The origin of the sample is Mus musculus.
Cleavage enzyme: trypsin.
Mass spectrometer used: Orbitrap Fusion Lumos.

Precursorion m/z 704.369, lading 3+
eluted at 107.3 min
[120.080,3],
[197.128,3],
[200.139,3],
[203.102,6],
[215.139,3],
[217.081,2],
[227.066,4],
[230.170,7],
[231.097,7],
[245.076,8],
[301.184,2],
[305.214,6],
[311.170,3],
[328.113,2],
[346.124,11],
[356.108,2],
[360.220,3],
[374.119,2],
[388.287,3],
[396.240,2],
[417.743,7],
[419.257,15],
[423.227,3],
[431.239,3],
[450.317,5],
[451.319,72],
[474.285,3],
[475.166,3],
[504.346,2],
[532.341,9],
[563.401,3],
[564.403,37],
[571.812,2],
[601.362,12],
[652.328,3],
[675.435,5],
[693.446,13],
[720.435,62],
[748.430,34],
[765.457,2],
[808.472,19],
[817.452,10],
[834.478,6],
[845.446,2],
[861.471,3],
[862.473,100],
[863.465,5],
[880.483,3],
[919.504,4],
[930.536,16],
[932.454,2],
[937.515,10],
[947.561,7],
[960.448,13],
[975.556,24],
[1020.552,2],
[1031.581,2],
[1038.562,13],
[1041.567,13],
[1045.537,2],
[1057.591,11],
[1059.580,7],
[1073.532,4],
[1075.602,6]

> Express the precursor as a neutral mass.
Mass (neutral) 2110.085 Da, computed as (m/z − 1.00728) × 3.

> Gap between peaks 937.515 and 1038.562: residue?
The distance between the peaks is 101.047, which fits the residue mass of threonine (T), 101.048.

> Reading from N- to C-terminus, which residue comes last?
Lysine, i.e. K.

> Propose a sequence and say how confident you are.
[+304.2071]-NLS[+79.9663]FNITEDELK[+304.2071]
How sure: 99%
Competing matches: -

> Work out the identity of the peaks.
120.080	immonium F
197.128	int IT-H2O
203.102	int TE-CO
215.139	int IT
217.081	int ED-CO
227.066	int ED-H2O
231.097	int TE
245.076	int ED
305.214	whole tag
328.113	int TED-H2O
346.124	int TED
356.108	int EDE-H2O
374.119	int EDE
419.257	b(1)
451.319	y(1)
475.166	int TEDE
504.346	a(2)
532.341	b(2)
564.403	y(2)
601.362	b(3)-H3PO4
675.435	y(3)-H2O
693.446	y(3)
748.430	b(4)-H3PO4
808.472	y(4)
862.473	b(5)-H3PO4
919.504	y(5)-H2O
932.454	a(5)
937.515	y(5)
960.448	b(5)
975.556	b(6)-H3PO4
1020.552	y(6)-H2O
1038.562	y(6)
1045.537	a(6)
1073.532	b(6)

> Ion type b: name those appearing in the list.
b1, b2, b5 and b6.